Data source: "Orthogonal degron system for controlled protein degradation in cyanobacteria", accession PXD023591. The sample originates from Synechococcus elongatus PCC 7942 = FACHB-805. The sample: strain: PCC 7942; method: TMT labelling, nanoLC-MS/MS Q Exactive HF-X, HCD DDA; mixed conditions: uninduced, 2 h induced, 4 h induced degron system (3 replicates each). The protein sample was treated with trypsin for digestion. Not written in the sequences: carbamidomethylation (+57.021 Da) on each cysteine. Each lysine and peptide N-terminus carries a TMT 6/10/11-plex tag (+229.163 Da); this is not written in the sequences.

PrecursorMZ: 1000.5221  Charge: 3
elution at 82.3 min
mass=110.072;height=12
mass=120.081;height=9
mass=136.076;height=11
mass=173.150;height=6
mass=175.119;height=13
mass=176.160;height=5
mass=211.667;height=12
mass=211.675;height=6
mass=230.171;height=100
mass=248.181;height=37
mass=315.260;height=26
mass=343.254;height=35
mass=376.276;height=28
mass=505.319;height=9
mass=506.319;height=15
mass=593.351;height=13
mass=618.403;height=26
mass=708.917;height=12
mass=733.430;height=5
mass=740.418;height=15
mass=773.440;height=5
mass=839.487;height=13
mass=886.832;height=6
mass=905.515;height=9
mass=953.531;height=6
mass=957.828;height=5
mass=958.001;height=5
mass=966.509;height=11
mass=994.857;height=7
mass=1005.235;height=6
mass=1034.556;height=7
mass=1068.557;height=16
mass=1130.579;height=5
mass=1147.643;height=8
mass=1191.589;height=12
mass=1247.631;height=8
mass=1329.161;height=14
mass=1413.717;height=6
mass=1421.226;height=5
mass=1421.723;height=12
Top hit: IYSFVNDQEEELRLETADLEK
Posterior probability: 99%
Lower-ranked matches: none
PTMs: only the fixed ones | Formula: C127[13C]8H213N29[15N]2O45 | Theoretical neutral mass: 2998.5541 Da | Error: -3.2 ppm | Explained intensity: 77% | Bond coverage: 16 of 20 | Order taken from the database: Q8-E10, L12-R13, T16-A17
Explained peaks: intact tag = 230.171, b1 = 343.254, y1 = 376.276, y3 = 618.403, a1 = 315.260, b7 = 1068.557, b4 = 740.418, b2 = 506.319, y20(2+) = 1329.161, b5 = 839.487, b3 = 593.351, b18(2+) = 1191.589, y10(2+) = 708.917, y14(2+) = 966.509, immonium Y = 136.076, y2 = 505.319, y6 = 905.515, immonium F = 120.081, y8 = 1147.643, y19(2+) = 1247.631, precursor-NH3(3+) = 994.857, y7 = 1034.556, b6 = 953.531, y17(2+) = 1130.579, y11(2+) = 773.440, y14-NH3(2+) = 958.001, y4 = 733.430